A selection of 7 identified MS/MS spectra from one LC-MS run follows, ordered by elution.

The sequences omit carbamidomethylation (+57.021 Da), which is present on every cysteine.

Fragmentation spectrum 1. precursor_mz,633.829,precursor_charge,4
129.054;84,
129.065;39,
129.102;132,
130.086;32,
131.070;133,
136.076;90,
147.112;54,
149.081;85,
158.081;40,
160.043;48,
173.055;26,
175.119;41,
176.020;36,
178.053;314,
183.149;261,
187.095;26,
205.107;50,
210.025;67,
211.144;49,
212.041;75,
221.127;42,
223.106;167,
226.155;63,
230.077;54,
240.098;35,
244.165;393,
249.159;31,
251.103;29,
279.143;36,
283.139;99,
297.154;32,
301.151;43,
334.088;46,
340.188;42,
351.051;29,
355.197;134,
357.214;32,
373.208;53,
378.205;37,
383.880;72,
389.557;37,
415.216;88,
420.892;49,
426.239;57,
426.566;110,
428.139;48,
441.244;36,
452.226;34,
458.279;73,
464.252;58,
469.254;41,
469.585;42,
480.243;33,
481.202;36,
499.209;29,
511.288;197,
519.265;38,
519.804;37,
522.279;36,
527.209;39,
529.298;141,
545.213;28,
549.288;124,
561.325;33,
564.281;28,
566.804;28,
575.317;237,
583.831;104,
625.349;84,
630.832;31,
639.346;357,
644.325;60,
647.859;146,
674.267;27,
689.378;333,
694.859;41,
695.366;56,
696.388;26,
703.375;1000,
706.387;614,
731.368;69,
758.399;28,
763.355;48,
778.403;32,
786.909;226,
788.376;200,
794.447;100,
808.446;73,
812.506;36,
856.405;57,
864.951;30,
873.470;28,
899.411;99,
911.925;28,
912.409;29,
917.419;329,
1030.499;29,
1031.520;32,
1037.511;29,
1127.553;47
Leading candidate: FVRGPRPPNQQQPIEGSDGVEPK [0.99]
Molecular formula: C110H174N34O35
Matched intensity: 48%
What each peak is:
* 129.102 = y1-H2O
* 130.086 = y1-NH3
* 147.112 = y1
* 173.055 = internal-DG
* 183.149 = internal-PI-CO
* 211.144 = internal-PI
* 226.155 = y2-H2O
* 244.165 = y2
* 340.188 = internal-PIE
* 355.197 = y3-H2O
* 357.214 = b6 2+
* 373.208 = y3
* 383.880 = b10 3+
* 426.566 = b11 3+
* 469.254 = b12 3+
* 469.585 = b12 3+ 13C
* 511.288 = b9 2+
* 529.298 = y5
* 564.281 = y11 2+
* 566.804 = b10-NH3 2+
* 575.317 = b10 2+
* 630.832 = b11-NH3 2+
* 639.346 = b11 2+
* 644.325 = y6
* 694.859 = b12-NH3 2+
* 695.366 = b12-NH3 2+ 13C
* 696.388 = b6-NH3
* 703.375 = b12 2+
* 788.376 = y8
* 808.446 = b14 2+
* 899.411 = y9-H2O
* 917.419 = y9
* 1030.499 = y10
* 1127.553 = y11

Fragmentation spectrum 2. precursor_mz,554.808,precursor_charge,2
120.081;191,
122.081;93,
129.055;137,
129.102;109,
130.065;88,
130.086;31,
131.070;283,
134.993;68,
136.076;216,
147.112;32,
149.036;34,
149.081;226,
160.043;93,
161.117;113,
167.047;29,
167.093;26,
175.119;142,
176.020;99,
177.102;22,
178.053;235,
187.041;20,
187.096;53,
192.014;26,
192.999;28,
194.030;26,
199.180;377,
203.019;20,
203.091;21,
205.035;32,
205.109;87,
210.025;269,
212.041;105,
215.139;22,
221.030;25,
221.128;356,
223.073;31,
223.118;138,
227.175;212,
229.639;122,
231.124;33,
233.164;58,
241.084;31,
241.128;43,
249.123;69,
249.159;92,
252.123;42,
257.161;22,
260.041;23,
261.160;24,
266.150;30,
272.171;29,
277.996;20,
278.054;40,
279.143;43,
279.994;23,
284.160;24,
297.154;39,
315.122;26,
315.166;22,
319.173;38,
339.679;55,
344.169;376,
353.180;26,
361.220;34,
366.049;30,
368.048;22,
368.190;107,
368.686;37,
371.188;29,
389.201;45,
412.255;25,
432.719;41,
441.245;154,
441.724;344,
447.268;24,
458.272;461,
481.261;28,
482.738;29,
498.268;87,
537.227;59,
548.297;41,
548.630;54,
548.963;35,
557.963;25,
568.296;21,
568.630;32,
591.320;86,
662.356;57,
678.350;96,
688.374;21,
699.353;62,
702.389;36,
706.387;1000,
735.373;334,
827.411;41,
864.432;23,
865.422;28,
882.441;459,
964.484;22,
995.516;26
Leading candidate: LLFGSGSKGSR [0.99]
Molecular formula: C48H81N15O15
Matched intensity: 29%
What each peak is:
* 120.081 = Imm-F
* 175.119 = y1
* 199.180 = a2
* 227.175 = b2
* 319.173 = y3
* 339.679 = y7 2+
* 368.190 = y8 2+
* 432.719 = y9-H2O 2+
* 441.724 = y9 2+
* 447.268 = y4
* 498.268 = y10 2+
* 591.320 = y6
* 662.356 = b7
* 678.350 = y7
* 735.373 = y8
* 864.432 = y9-H2O
* 865.422 = y9-NH3
* 882.441 = y9
* 995.516 = y10

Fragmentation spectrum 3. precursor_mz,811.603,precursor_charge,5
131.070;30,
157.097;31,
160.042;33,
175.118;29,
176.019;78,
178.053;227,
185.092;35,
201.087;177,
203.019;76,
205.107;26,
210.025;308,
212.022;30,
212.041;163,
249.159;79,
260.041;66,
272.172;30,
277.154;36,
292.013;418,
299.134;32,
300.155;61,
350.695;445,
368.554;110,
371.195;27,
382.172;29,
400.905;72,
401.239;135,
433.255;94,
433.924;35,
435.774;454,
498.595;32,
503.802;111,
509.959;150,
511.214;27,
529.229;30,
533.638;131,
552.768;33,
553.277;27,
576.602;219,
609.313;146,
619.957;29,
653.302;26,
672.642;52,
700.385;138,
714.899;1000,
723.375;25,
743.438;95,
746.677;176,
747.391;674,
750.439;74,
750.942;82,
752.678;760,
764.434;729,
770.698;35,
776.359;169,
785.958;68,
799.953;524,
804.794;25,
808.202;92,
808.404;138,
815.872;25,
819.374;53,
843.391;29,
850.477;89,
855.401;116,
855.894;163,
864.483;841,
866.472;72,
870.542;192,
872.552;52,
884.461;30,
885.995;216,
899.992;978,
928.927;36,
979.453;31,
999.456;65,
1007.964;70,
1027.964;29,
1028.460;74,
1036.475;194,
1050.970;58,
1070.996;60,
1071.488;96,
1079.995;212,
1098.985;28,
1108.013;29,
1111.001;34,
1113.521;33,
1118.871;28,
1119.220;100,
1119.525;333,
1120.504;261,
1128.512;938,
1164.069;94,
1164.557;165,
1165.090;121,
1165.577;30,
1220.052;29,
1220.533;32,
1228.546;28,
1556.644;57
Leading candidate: FIPRPRPAAPPPMVAEAPSGGTEPGSEGERAEDSGQRPR [0.99]
Molecular formula: C172H273N55O57S
Matched intensity: 60%
What each peak is:
* 157.097 = internal-PS-CO
* 175.118 = y1
* 185.092 = internal-PS
* 201.087 = internal-AE
* 272.172 = y2
* 299.134 = internal-PSGG
* 300.155 = internal-VAE
* 350.695 = y6 2+
* 368.554 = b10 3+
* 371.195 = internal-VAEA
* 400.905 = b11 3+
* 433.255 = b12 3+
* 503.802 = b9 2+
* 509.959 = b14 3+
* 533.638 = b15 3+
* 576.602 = y16 3+
* 653.302 = y18 3+
* 700.385 = y6
* 714.899 = b13 2+
* 750.439 = b6-NH3
* 752.678 = y22 3+
* 764.434 = b14 2+
* 776.359 = y23 3+
* 799.953 = b15 2+
* 808.202 = prec-NH3 5+
* 808.404 = prec-NH3 5+ 13C
* 815.872 = y15 2+
* 819.374 = y24 3+
* 855.401 = y16-H2O 2+
* 855.894 = y16-NH3 2+
* 864.483 = b16 2+
* 899.992 = b17 2+
* 928.927 = y17 2+
* 979.453 = y18 2+
* 999.456 = y19-NH3 2+
* 1007.964 = y19 2+
* 1027.964 = y20-NH3 2+
* 1036.475 = y20 2+
* 1079.995 = y21 2+
* 1118.871 = b33 3+
* 1128.512 = y22 2+
* 1220.052 = y24-NH3 2+
* 1228.546 = y24 2+

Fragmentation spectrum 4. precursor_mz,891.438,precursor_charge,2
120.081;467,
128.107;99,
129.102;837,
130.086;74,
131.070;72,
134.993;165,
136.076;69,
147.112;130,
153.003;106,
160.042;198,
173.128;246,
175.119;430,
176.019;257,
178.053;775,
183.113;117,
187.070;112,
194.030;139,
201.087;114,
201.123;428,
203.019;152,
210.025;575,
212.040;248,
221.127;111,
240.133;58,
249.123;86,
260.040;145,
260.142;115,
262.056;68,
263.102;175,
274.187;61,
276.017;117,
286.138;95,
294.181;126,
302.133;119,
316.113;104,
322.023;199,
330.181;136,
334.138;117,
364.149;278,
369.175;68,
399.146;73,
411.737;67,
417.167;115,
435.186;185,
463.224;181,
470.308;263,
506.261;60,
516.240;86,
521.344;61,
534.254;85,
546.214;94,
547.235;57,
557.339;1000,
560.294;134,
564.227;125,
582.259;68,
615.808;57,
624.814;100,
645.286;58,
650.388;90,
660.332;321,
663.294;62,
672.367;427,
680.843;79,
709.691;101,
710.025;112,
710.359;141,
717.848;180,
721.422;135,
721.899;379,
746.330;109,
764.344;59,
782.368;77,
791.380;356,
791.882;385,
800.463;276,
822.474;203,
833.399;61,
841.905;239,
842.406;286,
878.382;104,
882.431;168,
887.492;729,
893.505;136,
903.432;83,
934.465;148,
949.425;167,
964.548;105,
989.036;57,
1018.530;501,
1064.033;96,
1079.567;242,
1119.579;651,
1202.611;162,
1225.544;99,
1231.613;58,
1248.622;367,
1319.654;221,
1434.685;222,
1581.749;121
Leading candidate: VTFDAETMSKDSPVVR [0.99]
Molecular formula: C76H124N20O27S
Matched intensity: 57%
What each peak is:
* 120.081 = Imm-F
* 173.128 = a2
* 175.119 = y1
* 183.113 = b2-H2O
* 187.070 = internal-DA
* 201.087 = internal-AE
* 201.123 = b2
* 221.127 = internal-TF-CO
* 249.123 = internal-TF
* 263.102 = internal-FD
* 274.187 = y2
* 302.133 = internal-AET
* 316.113 = internal-DAE
* 330.181 = b3-H2O
* 334.138 = internal-FDA
* 364.149 = internal-TFD
* 435.186 = internal-TFDA
* 470.308 = y4
* 506.261 = a5
* 516.240 = b5-H2O
* 534.254 = b5
* 557.339 = y5
* 560.294 = y10 2+
* 615.808 = y11-H2O 2+
* 624.814 = y11 2+
* 645.286 = b6-H2O
* 660.332 = y12 2+
* 663.294 = b6
* 672.367 = y6
* 717.848 = y13 2+
* 746.330 = b7-H2O
* 764.344 = b7
* 782.368 = y14-H2O 2+
* 791.380 = y14 2+
* 791.882 = y14 2+ 13C
* 800.463 = y7
* 841.905 = y15 2+
* 842.406 = y15 2+ 13C
* 882.431 = prec-H2O 2+
* 887.492 = y8
* 1018.530 = y9
* 1119.579 = y10
* 1225.544 = b11
* 1248.622 = y11
* 1319.654 = y12
* 1434.685 = y13
* 1581.749 = y14

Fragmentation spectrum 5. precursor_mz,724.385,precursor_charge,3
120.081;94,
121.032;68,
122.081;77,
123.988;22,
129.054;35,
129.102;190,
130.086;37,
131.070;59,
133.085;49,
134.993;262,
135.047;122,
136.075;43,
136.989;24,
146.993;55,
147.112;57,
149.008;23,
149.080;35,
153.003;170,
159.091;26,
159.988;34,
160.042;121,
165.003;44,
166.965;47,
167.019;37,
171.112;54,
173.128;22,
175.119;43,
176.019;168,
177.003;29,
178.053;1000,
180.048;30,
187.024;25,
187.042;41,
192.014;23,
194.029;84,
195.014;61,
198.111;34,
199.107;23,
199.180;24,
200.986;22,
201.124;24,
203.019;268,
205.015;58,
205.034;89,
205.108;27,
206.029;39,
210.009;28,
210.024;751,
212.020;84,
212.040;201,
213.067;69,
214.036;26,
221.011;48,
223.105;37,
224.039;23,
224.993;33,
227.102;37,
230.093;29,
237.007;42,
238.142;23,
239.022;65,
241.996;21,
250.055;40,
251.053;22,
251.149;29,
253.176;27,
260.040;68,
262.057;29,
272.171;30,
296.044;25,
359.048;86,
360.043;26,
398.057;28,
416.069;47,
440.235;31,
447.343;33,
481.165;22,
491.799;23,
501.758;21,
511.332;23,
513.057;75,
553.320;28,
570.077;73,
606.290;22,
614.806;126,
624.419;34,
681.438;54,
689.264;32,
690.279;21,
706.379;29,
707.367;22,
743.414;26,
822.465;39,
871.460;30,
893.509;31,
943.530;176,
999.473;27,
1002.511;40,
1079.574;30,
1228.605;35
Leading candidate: RILAGLGFDPEMQNRPTQK [0.90]
Molecular formula: C94H155N29O28S
Matched intensity: 13%
What each peak is:
* 120.081 = Imm-F
* 129.102 = y1-H2O
* 130.086 = y1-NH3
* 147.112 = y1
* 501.758 = y8 2+
* 511.332 = b5
* 606.290 = y10-NH3 2+
* 614.806 = y10 2+
* 624.419 = b6
* 681.438 = b7
* 743.414 = y6
* 943.530 = b9
* 1002.511 = y8
* 1228.605 = y10

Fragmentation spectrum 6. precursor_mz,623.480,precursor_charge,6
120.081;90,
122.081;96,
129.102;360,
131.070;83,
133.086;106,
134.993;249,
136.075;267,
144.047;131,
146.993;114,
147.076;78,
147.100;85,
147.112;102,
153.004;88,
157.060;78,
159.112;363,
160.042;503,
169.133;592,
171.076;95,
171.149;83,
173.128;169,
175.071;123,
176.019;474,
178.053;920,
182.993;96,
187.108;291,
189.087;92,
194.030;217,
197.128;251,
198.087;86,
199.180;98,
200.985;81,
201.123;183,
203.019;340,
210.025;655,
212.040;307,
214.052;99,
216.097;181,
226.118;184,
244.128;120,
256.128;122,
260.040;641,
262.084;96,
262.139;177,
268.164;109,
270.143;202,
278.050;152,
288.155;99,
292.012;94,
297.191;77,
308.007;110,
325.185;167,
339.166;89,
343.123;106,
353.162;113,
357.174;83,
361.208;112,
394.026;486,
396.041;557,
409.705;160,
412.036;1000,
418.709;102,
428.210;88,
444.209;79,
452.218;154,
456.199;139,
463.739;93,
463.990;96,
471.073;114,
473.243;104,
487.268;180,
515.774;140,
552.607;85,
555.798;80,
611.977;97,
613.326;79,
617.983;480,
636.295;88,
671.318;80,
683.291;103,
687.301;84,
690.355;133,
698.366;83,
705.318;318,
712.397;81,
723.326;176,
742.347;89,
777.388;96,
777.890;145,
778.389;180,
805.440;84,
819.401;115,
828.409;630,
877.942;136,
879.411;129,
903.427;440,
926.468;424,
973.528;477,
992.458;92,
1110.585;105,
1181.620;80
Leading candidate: QSSGLYSLSSVVSVTSSSQPVTCNVAHPATNTKVDK [0.90]
Molecular formula: C157H259N45O58S
Matched intensity: 30%
What each peak is:
* 129.102 = y1-H2O
* 136.075 = Imm-Y
* 147.112 = y1
* 198.087 = b2-H2O
* 216.097 = b2
* 244.128 = y2-H2O
* 262.139 = y2
* 270.143 = internal-PAT
* 288.155 = internal-SLS
* 325.185 = y9 3+
* 343.123 = b4-NH3
* 361.208 = y3
* 487.268 = y9 2+
* 552.607 = y15 3+
* 555.798 = y10 2+
* 613.326 = internal-PATNTK
* 617.983 = y17 3+
* 636.295 = b6
* 671.318 = internal-PVTCNV
* 705.318 = b7-H2O
* 723.326 = b7
* 777.890 = y14 2+
* 778.389 = y14 2+ 13C
* 805.440 = y7
* 828.409 = y15 2+
* 877.942 = y16 2+
* 926.468 = y17 2+
* 973.528 = y9
* 992.458 = b10-H2O
* 1110.585 = y10
* 1181.620 = y11

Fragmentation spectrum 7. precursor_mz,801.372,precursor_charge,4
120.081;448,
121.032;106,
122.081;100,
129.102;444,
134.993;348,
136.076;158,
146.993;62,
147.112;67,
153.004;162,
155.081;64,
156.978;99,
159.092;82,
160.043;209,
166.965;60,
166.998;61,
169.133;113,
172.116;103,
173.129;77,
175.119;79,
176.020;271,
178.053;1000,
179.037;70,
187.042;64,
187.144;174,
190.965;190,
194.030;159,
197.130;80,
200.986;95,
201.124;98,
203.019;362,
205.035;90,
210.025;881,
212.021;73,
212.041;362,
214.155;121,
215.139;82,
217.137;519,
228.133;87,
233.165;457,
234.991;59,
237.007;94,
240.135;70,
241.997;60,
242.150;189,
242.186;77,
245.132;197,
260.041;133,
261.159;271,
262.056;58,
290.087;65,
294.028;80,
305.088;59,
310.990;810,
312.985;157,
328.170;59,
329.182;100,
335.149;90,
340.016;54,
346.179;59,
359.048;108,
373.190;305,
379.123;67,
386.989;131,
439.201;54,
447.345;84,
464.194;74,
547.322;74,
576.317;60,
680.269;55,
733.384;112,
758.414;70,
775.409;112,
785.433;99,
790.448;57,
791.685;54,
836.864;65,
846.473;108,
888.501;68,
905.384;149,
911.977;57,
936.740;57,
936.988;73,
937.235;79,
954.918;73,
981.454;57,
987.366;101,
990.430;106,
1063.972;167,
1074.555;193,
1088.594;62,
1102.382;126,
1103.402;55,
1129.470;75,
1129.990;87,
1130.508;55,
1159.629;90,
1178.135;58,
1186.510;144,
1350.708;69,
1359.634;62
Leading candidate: MLQLMTINMFAVHNSQLKDCFSEECR [0.99]
Molecular formula: C135H216N38O42S5
Matched intensity: 19%
What each peak is:
* 120.081 = Imm-F
* 175.119 = y1
* 217.137 = a2
* 245.132 = b2
* 335.149 = y2
* 373.190 = b3
* 464.194 = y3
* 680.269 = y5
* 836.864 = y13 2+
* 905.384 = y14 2+
* 954.918 = y15 2+
* 987.366 = y7
* 990.430 = y16 2+
* 1063.972 = y17 2+
* 1102.382 = y8
* 1186.510 = y19 2+

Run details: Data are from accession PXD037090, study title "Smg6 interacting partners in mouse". Organism of origin: Mus musculus. Recorded for this sample: material: testis lysate; treatment: immunoprecipitation with anti-SMG6. The digesting enzyme was trypsin. Fragmentation by HCD; spectra measured on LTQ Orbitrap Elite.